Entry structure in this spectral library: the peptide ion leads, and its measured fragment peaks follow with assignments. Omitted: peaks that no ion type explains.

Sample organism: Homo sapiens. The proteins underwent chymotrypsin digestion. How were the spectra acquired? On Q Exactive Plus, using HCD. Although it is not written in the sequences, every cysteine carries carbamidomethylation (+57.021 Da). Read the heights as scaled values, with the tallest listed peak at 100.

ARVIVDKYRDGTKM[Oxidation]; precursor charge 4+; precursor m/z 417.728
102.055	12	y1-CH4SO
136.076	21	Imm-Y
166.053	25	y1
211.119	14	b2-NH3
228.145	27	b2
230.150	5	y2-CH4SO
244.130	9	int(DK)
294.148	6	y2
299.219	14	a3
327.213	49	b3
388.220	8	y4-CH4SO
401.727	16	precursor-CH4SO++++
401.978	15	precursor-CH4SO++++ 13C
406.231	21	b10+++
412.302	24	a4
413.472	7	precursor-NH3++++
425.234	9	b11+++
440.298	100	b4
443.707	15	y7++
452.218	17	y4
480.917	9	y12+++
499.242	5	y8-NH3++
507.756	22	y8++
511.368	7	a5
533.269	21	y9-CH4SO++
539.365	12	b5
556.758	8	y9-NH3++
563.296	8	int(DKYR)
565.268	39	y9++
582.802	5	y10-CH4SO++
614.803	8	y10++
615.304	9	y10++ 13C
654.393	20	b6
Confidence: almost certain, 99%

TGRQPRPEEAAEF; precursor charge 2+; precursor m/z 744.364
120.081	11	Imm-F
166.086	14	y1
201.087	17	int(EA)
277.117	42	y2-H2O
295.128	8	y2
315.177	39	b3
356.145	8	int(PEE)
443.235	19	b4
461.745	53	b8++
517.753	16	b9-NH3++
526.267	57	b9++
553.272	32	b10-NH3++
561.784	12	b10++
588.790	18	b11-NH3++
597.306	22	b11++
627.259	7	int(PEEAAE)
653.314	21	b12-NH3++
661.825	100	b12++
665.328	7	y11++
679.362	20	b6-NH3
693.839	8	y12++
696.386	21	b6
735.360	24	precursor-H2O++
735.853	41	precursor-NH3++
792.333	16	y7
905.449	7	b8-NH3
1034.505	13	b9-NH3
1045.491	29	y9
1105.527	13	b10-NH3
1156.517	9	y10-NH3
1173.551	19	y10
1176.573	29	b11-NH3
Confidence: almost certain, 99%

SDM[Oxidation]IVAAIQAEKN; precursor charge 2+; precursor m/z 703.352
101.071	7	Imm-Q
102.055	9	Imm-E
104.053	8	Imm-M
201.087	14	int(AE)
233.131	13	int(M[Oxidation]I-CO)
240.134	19	int(EK-H2O)
242.150	12	int(IQ)
258.145	6	int(EK)
261.126	11	int(M[Oxidation]I)
261.156	28	y2
263.069	7	int(DM[Oxidation])
286.103	6	b3-CH4SO
313.187	8	int(AIQ)
329.145	6	int(QAE)
329.183	6	int(AEK)
332.092	9	b3-H2O
350.102	100	b3
360.194	7	int(M[Oxidation]IV)
384.223	7	int(AAIQ)
390.198	7	y3
435.190	18	a4
442.230	6	int(IQAE)
445.176	6	b4-H2O
461.237	19	y4
463.185	33	b4
498.253	7	b5-CH4SO
534.255	8	a5
562.257	10	b5
572.265	8	y5-NH3
773.412	28	y7
827.425	9	y8-NH3
844.452	62	y8
926.485	7	y9-NH3
943.519	49	y9
1056.603	13	y10
Confidence: almost certain, 99%

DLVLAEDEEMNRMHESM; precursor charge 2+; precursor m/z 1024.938
110.071	16	Imm-H
185.164	7	int(LV-CO)
201.123	35	a2
213.160	8	int(LV)
229.118	100	b2
267.108	9	int(HE)
328.186	99	b3
413.240	6	int(VLAE)
429.194	6	int(LAED)
441.269	23	b4
503.192	16	y4
512.306	11	b5
634.234	5	y5
769.287	5	y12++
790.333	8	y6
804.804	13	y13++
842.375	12	b14++
861.343	19	y14++
904.371	11	y7
906.896	15	b15++
910.889	9	y15++
950.411	10	b16++
1015.938	8	precursor-H2O++
1035.406	15	y8
1164.454	13	y9
1293.498	19	y10
1408.528	26	y11
1415.655	8	b12
1520.548	5	y12-NH3
1528.677	6	b13-H2O
1537.569	32	y12
1546.682	12	b13
1608.606	43	y13
1721.695	22	y14
Confidence: almost certain, 99%

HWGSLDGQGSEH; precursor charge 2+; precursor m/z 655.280
102.055	17	Imm-E
110.071	100	Imm-H
138.066	7	y1-H2O
156.076	55	y1
159.091	12	Imm-W
267.108	7	y2-H2O
296.150	48	a2
324.145	58	b2
429.171	13	y4
614.253	23	y6
646.269	8	precursor-H2O++
646.761	7	precursor-NH3++
696.306	8	b6
729.275	13	y7
968.402	9	y10-H2O
986.414	41	y10
1154.489	14	b11
1172.496	23	y11
Confidence: almost certain, 99%